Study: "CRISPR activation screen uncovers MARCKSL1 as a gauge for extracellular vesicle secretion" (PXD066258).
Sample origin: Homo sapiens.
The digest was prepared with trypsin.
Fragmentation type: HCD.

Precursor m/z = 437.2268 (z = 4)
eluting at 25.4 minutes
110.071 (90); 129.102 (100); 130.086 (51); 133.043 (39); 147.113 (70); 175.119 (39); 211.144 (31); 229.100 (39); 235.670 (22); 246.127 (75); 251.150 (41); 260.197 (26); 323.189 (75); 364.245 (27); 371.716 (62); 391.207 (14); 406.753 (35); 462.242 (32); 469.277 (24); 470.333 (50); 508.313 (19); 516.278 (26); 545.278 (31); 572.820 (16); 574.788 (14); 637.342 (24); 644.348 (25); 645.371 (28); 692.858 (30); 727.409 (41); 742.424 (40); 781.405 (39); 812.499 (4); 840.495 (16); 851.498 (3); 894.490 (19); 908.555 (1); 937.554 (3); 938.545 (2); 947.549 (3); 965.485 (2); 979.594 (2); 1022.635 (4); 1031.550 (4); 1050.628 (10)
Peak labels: y1 +R (175.119) | y4 +QQN (545.278) | y5 +V (644.348) | y6 +H (781.405) | y6^2+ (391.207) | y7 +L (894.490) | y8 +H (1031.550) | y8^2+ (516.278) | y9^2+ +L (572.820) | y10^2+ +E (637.342) | b8 (965.485) | y11-NH3^2+ (692.858) | a1 (133.043) | a2 (246.127) | imm(H) (110.071)
Sequence: C[Carbamidomethyl]LAQELHLHVQQNR
Reliability: 0.99
Mods: carbamidomethylation on C1
Chemical formula: C73H120N26O22S
Calculated monoisotopic mass: 1744.8791 Da
Share of listed intensity explained: 35%
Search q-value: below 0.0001
Protein: Myotubularin-related protein 5 (SBF1, O95248)
Position in protein: 601-614
Protein's organism: Homo sapiens
Measured neutral mass: 1744.878 Da